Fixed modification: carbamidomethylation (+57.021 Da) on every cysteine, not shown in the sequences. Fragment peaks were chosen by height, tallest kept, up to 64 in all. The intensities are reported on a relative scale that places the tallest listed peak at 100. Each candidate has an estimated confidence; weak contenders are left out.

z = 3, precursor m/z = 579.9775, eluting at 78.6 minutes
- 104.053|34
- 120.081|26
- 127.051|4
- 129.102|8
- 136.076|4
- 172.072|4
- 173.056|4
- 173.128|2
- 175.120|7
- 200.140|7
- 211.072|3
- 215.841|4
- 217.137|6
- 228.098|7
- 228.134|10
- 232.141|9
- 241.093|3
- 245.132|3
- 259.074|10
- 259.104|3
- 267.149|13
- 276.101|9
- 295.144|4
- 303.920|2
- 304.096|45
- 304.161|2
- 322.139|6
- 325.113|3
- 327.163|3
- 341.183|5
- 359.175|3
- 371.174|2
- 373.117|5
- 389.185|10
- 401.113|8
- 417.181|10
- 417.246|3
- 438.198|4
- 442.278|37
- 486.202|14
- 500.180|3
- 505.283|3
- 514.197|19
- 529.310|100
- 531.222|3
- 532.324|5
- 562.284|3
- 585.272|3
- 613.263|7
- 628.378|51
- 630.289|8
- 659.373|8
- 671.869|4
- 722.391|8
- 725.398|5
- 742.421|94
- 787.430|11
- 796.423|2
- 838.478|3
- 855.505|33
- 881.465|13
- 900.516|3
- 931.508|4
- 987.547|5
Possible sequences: {"FFTGYIKPHDFPIR": "probable, 90%"}
Mods: none; Chemical formula: C86H120N20O19; Monoisotopic mass: 1736.9039 Da; Cleavages seen: 6 of 13; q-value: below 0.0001
Fragment assignments: [(120.081, "immonium F"), (136.076, "immonium Y"), (175.120, "y1+"), (267.149, "a2+"), (295.144, "b2+"), (505.283, "y8++"), (532.324, "y4+"), (671.869, "y11++"), (722.391, "y12++"), (881.465, "y7+")]
Further peaks fit a co-eluting peptide: GNSLQEILER, charge 2, m/z 579.81; its peaks: b2+ 172.072, b3+ 259.104, y2+ 304.161, y3+ 417.246, y5+ 659.373, y6+ 787.430, y7+ 900.516, y8+ 987.547

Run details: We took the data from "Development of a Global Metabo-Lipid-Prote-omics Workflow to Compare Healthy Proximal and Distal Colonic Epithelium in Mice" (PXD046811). The sample was obtained from Mus musculus. Sample details: genotype: wild type; health: healthy. Proteins were cut into peptides with trypsin. The measurements used Q Exactive HF-X as the mass spectrometer and HCD for fragmentation.